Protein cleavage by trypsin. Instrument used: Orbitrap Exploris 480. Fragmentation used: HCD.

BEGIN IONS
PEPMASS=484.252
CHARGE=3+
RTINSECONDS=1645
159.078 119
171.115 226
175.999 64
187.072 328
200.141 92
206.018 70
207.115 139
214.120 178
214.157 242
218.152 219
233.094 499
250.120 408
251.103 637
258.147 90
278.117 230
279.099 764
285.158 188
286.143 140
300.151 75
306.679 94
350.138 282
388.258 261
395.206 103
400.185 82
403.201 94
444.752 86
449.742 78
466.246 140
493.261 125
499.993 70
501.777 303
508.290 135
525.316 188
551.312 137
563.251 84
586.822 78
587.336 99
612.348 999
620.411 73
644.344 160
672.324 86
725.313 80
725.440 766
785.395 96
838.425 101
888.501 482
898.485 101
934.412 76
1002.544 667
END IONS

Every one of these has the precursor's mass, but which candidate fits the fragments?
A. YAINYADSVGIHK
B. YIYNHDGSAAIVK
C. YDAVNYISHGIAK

C - YDAVNYISHGIAK.

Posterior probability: 0.99
Interpreted peaks: {"218.152": "y2", "388.258": "y4", "525.316": "y5", "612.348": "y6", "306.679": "y6++", "725.440": "y7", "888.501": "y8", "444.752": "y8++", "1002.544": "y9", "501.777": "y9++", "551.312": "y10++", "586.822": "y11++", "644.344": "y12++", "279.099": "b2", "350.138": "b3", "563.251": "b5", "200.141": "y2-H2O", "508.290": "y5-NH3", "493.261": "y9-NH3++", "251.103": "a2", "159.078": "int(DA-CO)", "171.115": "int(AV)", "187.072": "int(DA)", "214.120": "int(VN)", "250.120": "int(NY-CO)", "278.117": "int(NY)", "285.158": "int(AVN)", "286.143": "int(DAV)", "395.206": "int(ISHG)", "400.185": "int(DAVN)"}